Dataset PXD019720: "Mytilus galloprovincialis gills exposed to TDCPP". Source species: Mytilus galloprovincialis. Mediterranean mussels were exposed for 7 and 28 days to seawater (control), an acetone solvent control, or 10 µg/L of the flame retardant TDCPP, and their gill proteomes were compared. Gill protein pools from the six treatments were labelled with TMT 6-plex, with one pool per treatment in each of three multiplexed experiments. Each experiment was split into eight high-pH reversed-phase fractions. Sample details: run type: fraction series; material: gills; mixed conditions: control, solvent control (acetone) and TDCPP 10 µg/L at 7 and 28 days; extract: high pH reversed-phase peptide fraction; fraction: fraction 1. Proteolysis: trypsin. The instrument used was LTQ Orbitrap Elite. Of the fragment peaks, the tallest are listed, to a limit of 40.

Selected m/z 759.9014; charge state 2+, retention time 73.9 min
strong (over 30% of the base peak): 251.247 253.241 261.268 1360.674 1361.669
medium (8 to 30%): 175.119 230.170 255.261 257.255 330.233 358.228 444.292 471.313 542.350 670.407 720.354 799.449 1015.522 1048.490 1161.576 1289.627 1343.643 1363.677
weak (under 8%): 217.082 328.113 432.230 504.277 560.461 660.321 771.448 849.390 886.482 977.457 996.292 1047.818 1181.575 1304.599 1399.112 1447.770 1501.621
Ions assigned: 175.119 y1, 504.277 y4, 720.354 y6, 849.390 y7, 977.457 y8, 1048.490 y9, 1161.576 y10, 358.228 b1, 471.313 b2, 542.350 b3, 670.407 b4, 799.449 b5, 886.482 b6, 1015.522 b7, 330.233 a1, 230.170 whole tag
Peptide: [TMT6plex]-QLAQESEISER, probability 0.99
Elemental formula: C60[13C]4H108N17[15N]O24
Calculated mass: 1517.7888 Da
Intensity explained: 36%
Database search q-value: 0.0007
Neutral mass: 1517.788 Da
Order not fixed by the main ion series: I8-E10